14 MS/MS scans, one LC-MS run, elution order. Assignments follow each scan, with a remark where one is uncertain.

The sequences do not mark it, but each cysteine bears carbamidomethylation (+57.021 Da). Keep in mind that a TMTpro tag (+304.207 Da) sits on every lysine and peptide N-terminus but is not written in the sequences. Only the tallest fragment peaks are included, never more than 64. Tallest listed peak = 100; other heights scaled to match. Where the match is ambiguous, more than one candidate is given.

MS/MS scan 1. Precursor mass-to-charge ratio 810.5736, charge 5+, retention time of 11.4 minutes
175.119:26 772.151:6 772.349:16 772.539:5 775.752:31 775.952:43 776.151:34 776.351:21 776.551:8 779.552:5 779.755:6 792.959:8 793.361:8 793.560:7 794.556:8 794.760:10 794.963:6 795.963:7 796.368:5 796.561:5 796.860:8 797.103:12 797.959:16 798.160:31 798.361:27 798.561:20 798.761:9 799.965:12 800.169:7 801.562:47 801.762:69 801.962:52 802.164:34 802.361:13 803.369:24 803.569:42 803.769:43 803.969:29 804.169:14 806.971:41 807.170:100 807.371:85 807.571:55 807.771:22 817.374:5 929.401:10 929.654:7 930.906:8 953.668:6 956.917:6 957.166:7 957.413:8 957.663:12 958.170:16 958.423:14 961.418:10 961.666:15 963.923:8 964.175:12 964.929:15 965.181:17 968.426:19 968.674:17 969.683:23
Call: unidentified
Neutral mass: 4047.832 Da

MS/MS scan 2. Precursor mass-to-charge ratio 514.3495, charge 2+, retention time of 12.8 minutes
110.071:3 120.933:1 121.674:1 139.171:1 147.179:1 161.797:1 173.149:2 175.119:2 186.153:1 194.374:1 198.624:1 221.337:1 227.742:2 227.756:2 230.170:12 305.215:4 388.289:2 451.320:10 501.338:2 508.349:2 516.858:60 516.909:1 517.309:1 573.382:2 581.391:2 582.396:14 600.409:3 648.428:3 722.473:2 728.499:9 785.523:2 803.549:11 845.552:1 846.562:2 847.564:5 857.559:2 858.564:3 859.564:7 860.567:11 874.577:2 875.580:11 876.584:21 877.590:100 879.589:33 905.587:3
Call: unidentified
Neutral mass: 1026.684 Da

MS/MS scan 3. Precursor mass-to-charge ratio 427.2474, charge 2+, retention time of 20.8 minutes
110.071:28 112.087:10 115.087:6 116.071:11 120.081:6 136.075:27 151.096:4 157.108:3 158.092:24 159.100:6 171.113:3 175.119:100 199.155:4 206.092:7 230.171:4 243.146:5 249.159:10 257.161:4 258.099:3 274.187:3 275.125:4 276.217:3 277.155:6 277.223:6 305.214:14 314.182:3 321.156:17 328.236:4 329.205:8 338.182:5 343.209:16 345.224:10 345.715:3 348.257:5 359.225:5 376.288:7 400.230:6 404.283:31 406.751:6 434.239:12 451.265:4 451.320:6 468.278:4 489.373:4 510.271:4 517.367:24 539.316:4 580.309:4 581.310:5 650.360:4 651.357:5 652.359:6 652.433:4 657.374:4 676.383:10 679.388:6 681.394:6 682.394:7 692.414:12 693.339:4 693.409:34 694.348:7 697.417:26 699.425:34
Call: no reliable match
Neutral mass: 852.480 Da

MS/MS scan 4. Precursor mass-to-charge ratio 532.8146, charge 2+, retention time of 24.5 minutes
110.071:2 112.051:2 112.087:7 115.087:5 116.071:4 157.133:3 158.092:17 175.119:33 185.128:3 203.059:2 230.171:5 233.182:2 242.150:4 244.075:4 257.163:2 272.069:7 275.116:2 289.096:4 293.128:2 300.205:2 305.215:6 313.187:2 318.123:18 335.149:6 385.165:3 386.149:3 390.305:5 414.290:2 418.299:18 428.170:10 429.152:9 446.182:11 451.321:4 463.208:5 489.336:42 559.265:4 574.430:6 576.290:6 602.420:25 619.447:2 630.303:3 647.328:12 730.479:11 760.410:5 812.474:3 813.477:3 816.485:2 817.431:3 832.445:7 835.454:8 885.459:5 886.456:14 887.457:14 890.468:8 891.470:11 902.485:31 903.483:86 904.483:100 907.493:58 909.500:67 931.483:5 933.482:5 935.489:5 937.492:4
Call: unidentified
Neutral mass: 1063.615 Da

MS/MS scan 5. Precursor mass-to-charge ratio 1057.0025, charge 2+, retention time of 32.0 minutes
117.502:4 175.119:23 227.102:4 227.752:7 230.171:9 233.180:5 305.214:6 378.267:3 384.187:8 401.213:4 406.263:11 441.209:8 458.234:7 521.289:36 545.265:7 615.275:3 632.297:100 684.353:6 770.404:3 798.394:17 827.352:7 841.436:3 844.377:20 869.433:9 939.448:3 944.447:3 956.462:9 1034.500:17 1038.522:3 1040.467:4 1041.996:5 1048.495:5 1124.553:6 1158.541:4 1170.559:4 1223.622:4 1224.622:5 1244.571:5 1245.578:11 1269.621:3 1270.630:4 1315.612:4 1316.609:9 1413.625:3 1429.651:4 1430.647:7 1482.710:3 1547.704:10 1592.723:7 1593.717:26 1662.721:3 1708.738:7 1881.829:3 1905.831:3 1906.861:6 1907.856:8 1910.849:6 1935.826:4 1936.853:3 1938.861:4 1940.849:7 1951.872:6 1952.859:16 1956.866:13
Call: no peptide assigned
Neutral mass: 2111.990 Da

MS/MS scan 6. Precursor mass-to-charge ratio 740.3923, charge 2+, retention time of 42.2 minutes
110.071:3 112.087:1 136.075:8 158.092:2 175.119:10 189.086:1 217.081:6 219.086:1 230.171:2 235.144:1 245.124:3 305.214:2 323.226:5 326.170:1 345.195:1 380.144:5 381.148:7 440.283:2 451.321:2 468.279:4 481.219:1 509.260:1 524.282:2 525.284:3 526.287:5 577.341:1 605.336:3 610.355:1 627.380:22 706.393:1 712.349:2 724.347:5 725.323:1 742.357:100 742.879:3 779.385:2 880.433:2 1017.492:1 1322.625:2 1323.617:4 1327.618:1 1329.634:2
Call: no confident match
Neutral mass: 1478.770 Da

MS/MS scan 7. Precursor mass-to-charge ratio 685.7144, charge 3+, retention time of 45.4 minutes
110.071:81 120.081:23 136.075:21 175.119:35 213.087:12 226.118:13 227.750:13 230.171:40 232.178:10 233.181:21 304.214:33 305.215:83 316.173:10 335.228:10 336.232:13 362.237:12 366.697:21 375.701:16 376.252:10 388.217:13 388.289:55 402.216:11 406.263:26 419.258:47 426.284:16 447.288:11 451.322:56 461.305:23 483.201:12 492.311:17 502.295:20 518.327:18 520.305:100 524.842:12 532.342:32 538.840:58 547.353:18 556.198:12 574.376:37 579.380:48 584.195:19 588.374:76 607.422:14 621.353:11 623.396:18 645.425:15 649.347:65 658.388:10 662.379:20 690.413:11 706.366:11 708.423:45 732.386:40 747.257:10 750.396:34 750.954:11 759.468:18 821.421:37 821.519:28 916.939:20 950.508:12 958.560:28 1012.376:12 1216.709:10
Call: no peptide assigned
Neutral mass: 2054.121 Da

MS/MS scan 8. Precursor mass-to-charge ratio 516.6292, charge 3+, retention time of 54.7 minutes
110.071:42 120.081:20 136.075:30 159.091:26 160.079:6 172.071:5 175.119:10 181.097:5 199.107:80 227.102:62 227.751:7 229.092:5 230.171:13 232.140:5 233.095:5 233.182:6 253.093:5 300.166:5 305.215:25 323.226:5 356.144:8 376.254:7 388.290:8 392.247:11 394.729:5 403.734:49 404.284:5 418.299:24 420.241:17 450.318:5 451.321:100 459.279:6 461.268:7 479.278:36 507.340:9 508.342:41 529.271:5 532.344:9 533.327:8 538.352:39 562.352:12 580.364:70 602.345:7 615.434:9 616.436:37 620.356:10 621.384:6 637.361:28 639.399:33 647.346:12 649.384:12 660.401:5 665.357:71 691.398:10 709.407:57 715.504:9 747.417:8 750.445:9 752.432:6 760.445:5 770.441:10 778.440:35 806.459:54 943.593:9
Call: no peptide assigned
Neutral mass: 1546.866 Da

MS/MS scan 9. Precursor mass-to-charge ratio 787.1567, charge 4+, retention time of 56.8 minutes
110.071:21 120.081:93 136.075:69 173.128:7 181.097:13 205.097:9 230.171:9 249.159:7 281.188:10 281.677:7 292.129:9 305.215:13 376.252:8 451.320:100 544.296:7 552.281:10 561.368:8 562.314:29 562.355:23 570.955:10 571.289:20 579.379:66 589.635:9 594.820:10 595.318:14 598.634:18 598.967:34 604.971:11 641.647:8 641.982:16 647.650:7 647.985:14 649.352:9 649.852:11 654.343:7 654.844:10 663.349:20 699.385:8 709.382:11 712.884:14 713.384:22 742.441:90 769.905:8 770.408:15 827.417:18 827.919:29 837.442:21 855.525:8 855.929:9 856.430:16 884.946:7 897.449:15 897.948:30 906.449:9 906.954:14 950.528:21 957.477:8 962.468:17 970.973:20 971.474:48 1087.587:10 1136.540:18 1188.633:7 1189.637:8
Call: unassigned
Neutral mass: 3144.598 Da

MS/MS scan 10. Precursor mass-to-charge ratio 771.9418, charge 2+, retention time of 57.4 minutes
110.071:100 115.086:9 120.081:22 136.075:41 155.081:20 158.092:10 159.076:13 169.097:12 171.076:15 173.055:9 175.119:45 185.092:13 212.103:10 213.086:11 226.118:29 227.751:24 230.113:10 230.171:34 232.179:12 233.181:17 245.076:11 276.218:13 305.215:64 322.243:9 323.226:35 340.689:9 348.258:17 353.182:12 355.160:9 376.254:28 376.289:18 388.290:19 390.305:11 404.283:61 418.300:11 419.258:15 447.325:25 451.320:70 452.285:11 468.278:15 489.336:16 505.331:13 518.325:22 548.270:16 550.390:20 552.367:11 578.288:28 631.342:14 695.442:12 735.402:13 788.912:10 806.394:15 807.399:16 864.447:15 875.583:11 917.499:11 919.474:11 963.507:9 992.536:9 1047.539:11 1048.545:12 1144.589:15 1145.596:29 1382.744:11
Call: no peptide assigned
Neutral mass: 1541.869 Da

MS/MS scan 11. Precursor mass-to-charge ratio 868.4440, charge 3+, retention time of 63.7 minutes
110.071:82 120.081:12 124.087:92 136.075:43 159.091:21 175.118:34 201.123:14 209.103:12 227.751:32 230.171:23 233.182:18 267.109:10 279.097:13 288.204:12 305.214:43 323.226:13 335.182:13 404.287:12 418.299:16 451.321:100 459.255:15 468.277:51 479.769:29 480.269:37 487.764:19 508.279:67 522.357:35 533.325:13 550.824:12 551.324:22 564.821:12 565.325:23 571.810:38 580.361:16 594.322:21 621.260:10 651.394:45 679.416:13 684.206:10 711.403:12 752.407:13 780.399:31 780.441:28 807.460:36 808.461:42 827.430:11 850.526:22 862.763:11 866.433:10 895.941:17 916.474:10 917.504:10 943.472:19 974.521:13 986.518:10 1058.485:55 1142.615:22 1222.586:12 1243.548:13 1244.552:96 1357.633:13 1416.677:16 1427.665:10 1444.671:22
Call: no reliable match
Neutral mass: 2602.310 Da

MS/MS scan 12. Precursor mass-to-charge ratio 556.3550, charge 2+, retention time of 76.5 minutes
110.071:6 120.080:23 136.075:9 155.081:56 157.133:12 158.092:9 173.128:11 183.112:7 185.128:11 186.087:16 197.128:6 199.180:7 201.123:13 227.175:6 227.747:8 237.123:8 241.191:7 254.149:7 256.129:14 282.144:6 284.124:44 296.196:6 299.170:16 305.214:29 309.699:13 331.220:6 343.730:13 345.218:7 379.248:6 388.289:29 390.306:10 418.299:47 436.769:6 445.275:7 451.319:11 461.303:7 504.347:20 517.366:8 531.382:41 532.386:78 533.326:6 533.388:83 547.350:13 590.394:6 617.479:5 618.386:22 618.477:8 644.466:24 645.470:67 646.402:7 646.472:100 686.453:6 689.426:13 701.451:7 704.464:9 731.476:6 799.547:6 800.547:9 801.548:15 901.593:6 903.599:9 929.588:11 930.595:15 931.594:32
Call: no confident match
Neutral mass: 1110.695 Da

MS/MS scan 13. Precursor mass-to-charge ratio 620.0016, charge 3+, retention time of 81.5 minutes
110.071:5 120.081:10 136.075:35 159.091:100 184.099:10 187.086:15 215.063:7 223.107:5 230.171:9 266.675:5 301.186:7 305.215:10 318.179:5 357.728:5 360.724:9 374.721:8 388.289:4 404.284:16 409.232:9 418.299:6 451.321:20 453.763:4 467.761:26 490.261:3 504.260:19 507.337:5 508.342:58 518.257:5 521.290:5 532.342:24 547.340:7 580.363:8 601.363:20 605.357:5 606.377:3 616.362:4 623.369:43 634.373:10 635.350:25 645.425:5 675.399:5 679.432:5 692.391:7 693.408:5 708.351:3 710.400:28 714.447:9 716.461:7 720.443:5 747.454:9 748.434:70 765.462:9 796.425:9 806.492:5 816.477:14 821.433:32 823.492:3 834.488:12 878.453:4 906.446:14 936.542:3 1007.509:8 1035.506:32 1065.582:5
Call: no confident match
Neutral mass: 1856.983 Da

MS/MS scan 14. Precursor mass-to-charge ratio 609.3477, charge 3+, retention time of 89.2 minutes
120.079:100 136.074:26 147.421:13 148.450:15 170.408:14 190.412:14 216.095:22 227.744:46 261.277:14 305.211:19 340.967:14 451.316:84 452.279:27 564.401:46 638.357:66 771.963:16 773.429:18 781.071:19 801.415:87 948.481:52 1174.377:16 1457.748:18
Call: none found
Neutral mass: 1825.021 Da

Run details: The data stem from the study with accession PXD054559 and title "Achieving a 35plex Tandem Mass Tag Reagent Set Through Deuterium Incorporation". The material is from Homo sapiens. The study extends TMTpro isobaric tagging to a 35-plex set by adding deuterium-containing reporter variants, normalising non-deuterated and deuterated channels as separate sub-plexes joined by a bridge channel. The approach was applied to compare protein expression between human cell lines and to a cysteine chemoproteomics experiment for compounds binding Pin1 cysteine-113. Sample details: material: cells. The protease used was trypsin. Peptide fragmentation: HCD.